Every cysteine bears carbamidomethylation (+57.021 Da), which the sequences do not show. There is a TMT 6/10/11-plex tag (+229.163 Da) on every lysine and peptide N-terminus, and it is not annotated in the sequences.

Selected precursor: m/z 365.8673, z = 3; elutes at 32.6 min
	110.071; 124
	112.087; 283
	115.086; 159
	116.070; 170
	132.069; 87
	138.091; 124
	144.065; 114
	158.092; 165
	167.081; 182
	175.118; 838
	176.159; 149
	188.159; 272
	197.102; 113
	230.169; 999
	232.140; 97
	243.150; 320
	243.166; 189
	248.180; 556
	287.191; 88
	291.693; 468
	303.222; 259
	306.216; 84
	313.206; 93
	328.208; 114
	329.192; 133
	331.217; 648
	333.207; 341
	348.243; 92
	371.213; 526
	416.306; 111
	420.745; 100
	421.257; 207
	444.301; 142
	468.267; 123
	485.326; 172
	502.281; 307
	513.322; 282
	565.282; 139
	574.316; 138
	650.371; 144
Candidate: TLS[Phospho]PGRR (0.70); else T[Phospho]LSPGRR (0.25)
The fragments leave the site open.
From protein: Serine/threonine-protein kinase PRP4 homolog (PRP4K, Q13523) | Protein's organism: Homo sapiens
Peak annotations for the leading candidate: {"imm. R-NH3": 112.09, "y1-NH3": 158.09, "y1": 175.12, "whole tag": 230.17, "y4^2+": 243.15, "a1": 303.22, "b1": 331.22, "precursor-H3PO4^3+": 333.21, "y3-NH3": 371.21, "a2": 416.31, "b2": 444.30, "y4-NH3": 468.27, "b3-H3PO4": 513.32}

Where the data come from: The sample derives from Homo sapiens. Digest: trypsin. Analysis was carried out on Q Exactive.